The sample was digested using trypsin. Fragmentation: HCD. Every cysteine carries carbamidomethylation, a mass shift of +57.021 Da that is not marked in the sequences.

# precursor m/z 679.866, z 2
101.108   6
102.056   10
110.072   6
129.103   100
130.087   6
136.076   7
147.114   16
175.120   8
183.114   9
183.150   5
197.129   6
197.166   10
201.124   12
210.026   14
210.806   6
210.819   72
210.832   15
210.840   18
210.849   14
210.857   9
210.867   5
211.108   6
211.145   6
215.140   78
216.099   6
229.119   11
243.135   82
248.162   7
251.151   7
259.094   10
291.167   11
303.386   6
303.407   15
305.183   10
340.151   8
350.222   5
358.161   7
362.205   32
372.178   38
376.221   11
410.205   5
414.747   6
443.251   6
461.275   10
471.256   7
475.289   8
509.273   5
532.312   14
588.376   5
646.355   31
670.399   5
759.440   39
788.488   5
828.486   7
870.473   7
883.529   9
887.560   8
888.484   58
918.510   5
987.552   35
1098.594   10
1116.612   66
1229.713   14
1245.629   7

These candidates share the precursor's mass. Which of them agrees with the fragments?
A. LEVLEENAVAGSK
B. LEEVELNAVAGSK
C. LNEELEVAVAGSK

Best fit: B

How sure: high, 99%
Peak labels: y1 147.11 | y3 291.17 | y4 362.21 | y5 461.28 | y6 532.31 | y7 646.36 | y8 759.44 | y9 888.48 | y10 987.55 | y12 1245.63 | b2 243.14 | b3 372.18 | y1-H2O 129.10 | y1-NH3 130.09 | y9-H2O 870.47 | y11-H2O 1098.59 | a2 215.14 | internal-EV-CO 201.12 | internal-EV-H2O 211.11 | internal-AGS 216.10 | internal-EV 229.12 | internal-EE 259.09 | internal-EEV-H2O 340.15 | internal-EEV 358.16 | immonium K 101.11 | immonium E 102.06